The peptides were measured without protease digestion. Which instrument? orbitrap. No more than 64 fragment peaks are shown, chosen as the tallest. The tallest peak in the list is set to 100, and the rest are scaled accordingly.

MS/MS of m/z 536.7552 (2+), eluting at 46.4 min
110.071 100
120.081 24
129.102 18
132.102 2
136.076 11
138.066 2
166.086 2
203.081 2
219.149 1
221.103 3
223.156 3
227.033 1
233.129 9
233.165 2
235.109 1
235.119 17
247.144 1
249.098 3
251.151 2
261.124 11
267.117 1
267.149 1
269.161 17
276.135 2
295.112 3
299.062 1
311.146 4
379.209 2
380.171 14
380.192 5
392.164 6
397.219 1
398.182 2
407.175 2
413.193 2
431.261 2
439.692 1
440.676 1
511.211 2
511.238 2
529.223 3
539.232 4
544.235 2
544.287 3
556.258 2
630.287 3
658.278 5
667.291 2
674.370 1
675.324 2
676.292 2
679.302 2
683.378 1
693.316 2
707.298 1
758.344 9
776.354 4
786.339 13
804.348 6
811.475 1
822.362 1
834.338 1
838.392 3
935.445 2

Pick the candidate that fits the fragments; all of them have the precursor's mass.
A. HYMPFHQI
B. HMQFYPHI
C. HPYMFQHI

Best fit: C
The b and y ion matches total 7 for A, 6 for B and 12 for C.

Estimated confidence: 99%
Marked peaks:
110.071  imm(H)
120.081  imm(F)
132.102  y1
136.076  imm(Y)
233.129  int(PY-CO)
235.119  b2
251.151  y2-H2O
261.124  int(PY)
267.117  int(YM-CO)
269.161  y2
276.135  int(FQ)
295.112  int(YM)
379.209  y3-H2O
380.171  b3-H2O
380.192  y3-NH3
392.164  int(PYM)
397.219  y3
398.182  b3
407.175  int(MFQ)
413.193  int(FQH)
511.211  b4-H2O
529.223  b4
539.232  int(PYMF)
544.235  int(MFQH)
544.287  y4
658.278  b5-H2O
667.291  int(PYMFQ)
675.324  y5
676.292  b5
776.354  a6
786.339  b6-H2O
804.348  b6
838.392  y6
935.445  y7